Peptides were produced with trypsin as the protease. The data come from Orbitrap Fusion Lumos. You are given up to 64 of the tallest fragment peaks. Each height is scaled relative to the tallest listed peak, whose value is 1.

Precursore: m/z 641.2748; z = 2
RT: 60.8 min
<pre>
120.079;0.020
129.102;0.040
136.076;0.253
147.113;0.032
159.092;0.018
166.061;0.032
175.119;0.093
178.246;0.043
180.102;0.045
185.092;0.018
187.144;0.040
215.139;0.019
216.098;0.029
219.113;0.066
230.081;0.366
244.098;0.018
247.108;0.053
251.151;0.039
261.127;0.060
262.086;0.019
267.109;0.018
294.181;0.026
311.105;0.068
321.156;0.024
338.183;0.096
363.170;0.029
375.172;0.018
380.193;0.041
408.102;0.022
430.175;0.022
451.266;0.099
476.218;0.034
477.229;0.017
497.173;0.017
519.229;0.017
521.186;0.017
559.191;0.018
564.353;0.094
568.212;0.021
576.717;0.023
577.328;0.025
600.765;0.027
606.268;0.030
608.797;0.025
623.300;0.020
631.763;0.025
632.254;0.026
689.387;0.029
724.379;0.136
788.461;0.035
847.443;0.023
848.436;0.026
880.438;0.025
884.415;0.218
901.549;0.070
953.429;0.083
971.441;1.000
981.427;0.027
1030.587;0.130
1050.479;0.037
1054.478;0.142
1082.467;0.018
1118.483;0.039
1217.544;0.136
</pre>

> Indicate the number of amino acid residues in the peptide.
Length: 9 residues.

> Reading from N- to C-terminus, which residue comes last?
Arginine [R].

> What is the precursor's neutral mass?
With 1.00728 as the proton mass, (m/z − 1.00728) × 2 = 1280.535 Da.

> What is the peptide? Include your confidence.
YM[+15.9949]SC[+57.0215]C[+57.0215]LLYR (confidence 0.99)

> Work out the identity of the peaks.
175.119 = y1, 338.183 = y2, 451.266 = y3, 564.353 = y4, 724.379 = y5, 884.415 = y6, 971.441 = y7, 1118.483 = y8, 311.105 = b2, 321.156 = y2-NH3, 953.429 = y7-H2O, 1054.478 = y8-CH4SO, 247.108 = b2-CH4SO, 408.102 = SC[+57.0215]C[+57.0215] internal, 521.186 = SC[+57.0215]C[+57.0215]L internal, 136.076 = imm. Y
Probably mixed in: IHEIVLVGGSTR, charge 2, m/z 640.87; its peaks: 251.151 = b2, 380.193 = b3, 788.461 = y8, 901.549 = y9, 1030.587 = y10